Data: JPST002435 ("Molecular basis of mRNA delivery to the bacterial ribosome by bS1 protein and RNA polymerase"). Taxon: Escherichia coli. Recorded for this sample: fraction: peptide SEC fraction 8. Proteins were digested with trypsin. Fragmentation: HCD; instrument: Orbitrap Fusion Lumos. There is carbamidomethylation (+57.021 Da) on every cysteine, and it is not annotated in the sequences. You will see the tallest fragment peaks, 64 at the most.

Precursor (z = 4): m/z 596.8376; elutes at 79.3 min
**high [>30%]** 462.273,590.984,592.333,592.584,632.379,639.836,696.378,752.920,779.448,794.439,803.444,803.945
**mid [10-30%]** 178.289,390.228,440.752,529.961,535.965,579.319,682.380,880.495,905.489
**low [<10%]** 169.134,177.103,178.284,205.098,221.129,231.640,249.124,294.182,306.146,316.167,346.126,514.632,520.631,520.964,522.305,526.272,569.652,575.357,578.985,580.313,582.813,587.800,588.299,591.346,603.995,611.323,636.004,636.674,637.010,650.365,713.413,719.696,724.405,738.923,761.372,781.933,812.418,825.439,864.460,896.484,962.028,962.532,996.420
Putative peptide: AVVFDRHPEIGGLLTFGIPAFK
Probability correct: 0.99
Not ruled out: nothing close
Modifications: none | Calculated mass: 2383.3052 Da | Mass error: +6.7 ppm | Share of listed intensity explained: 81% | Backbone bonds with an ion: 12 of 21 | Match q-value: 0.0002 | Protein match: Glutamate synthase [NADPH] small chain (gltD, P09832) | Organism: Escherichia coli | Order taken from the database: A1-H7, P8-E9, P19-A20, F21-K22
Fragment annotation:
- 177.103: internal FG-CO
- 205.098: internal FG
- 221.129: internal TF-CO
- 231.640: y4²⁺
- 249.124: internal TF
- 294.182: y2
- 306.146: internal TFG
- 316.167: internal PAF
- 390.228: y7²⁺
- 440.752: y8²⁺
- 462.273: y4
- 526.272: b9²⁺
- 535.965: b15³⁺
- 575.357: y5
- 582.813: b10²⁺
- 592.333: prec-H2O⁴⁺
- 592.584: prec-NH3⁴⁺
- 603.995: b17³⁺
- 611.323: b11²⁺
- 632.379: y6
- 639.836: b12²⁺
- 696.378: b13²⁺
- 752.920: b14²⁺
- 779.448: y7
- 794.439: b15-H2O²⁺
- 803.444: b15²⁺
- 803.945: b15²⁺ isotope
- 825.439: b7
- 880.495: y8
- 896.484: b17-H2O²⁺
- 905.489: b17²⁺
- 962.028: b18²⁺
- 962.532: b18²⁺ isotope